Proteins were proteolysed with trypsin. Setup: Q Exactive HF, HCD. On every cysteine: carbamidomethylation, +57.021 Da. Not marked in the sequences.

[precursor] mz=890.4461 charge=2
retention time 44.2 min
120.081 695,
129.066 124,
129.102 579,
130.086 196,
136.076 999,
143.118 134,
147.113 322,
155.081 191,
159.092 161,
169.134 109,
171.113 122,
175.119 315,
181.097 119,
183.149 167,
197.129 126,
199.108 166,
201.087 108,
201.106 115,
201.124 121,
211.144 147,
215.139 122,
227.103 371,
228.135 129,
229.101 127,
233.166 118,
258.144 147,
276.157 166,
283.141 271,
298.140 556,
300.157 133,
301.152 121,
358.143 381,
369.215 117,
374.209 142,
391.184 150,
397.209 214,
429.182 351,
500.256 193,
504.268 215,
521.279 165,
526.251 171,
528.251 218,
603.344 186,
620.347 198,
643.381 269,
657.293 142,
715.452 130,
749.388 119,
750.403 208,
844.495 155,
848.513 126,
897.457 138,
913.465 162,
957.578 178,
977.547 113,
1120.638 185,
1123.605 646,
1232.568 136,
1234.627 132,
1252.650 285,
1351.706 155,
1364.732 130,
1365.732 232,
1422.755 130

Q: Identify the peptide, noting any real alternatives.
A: MPEAVEPLYFVIDEK
How sure: high, 99%

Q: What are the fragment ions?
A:
  120.08 immonium F
  129.10 y1-H2O
  130.09 y1-NH3
  136.08 immonium Y
  143.12 internal-AV-CO
  147.11 y1
  171.11 internal-AV
  183.15 internal-PL-CO
  199.11 internal-PE-CO
  201.09 internal-EA
  201.11 a2
  211.14 internal-PL
  227.10 internal-PE
  229.10 b2
  258.14 y2-H2O
  276.16 y2
  298.14 internal-PEA
  300.16 internal-EAV
  358.14 b3
  374.21 internal-PLY
  391.18 y3
  397.21 internal-PEAV
  429.18 b4
  500.26 a5
  504.27 y4
  521.28 internal-PLYF
  526.25 internal-PEAVE
  528.25 b5
  603.34 y5
  620.35 internal-PLYFV
  657.29 b6
  750.40 y6
  913.47 y7
  1123.61 y9
  1234.63 y10-H2O
  1252.65 y10
  1351.71 y11
  1422.76 y12